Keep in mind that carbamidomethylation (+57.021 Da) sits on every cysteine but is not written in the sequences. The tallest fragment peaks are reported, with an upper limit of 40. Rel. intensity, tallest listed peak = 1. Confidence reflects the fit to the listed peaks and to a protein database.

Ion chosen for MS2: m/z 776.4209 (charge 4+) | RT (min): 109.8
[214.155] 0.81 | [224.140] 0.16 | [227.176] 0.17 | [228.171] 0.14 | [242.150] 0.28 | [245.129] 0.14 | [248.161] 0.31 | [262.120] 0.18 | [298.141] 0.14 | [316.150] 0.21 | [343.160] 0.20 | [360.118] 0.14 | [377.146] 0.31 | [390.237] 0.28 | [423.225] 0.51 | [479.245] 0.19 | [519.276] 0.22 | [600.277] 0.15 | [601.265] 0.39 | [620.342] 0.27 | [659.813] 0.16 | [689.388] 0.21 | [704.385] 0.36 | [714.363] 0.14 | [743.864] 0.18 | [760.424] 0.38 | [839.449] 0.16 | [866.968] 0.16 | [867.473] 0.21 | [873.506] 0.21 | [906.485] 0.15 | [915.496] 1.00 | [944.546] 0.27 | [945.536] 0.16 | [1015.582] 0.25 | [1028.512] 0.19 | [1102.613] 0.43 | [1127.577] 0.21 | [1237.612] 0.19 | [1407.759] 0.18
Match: QLFNDLVSEVKPPIDPAHSAAIAAVEAATK
Confidence: almost certain, 99%
Theoretical neutral mass: 3101.6397 Da; Cleavages seen: 15 of 29; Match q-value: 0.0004; Neutral mass: 3101.654 Da
Marked peaks: y19^2 = 915.496 | a2 = 214.155 | int PPID = 423.225 | y12 = 1102.613 | b5-17 = 601.265 | y8 = 760.424 | y15^2 = 704.385 | int FND = 377.146 | y2 = 248.161 | b2 = 242.150 | y4 = 390.237 | y13^2 = 620.342 | y10 = 944.546 | y11 = 1015.582 | y5 = 519.276 | y9 = 873.506 | b10-18 = 1127.577 | y7 = 689.388 | int VSE = 316.150 | y26^3 = 867.473 | int NDL = 343.160 | b9-18 = 1028.512 | y15 = 1407.759 | int FN = 262.120 | y18^2 = 866.968 | b2-18 = 224.140 | b15-18^2 = 839.449 | b5-18 = 600.277 | y19-18^2 = 906.485 | int VK = 228.171 | int VSE-18 = 298.141

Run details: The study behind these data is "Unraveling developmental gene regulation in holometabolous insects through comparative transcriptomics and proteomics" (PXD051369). Biological source: Bombyx mori. Recorded for this sample: material: whole animal; time: egg, freshly laid (white); stage: egg. The digest was prepared with trypsin. Mass spectrometer Orbitrap Exploris 480, fragmentation HCD.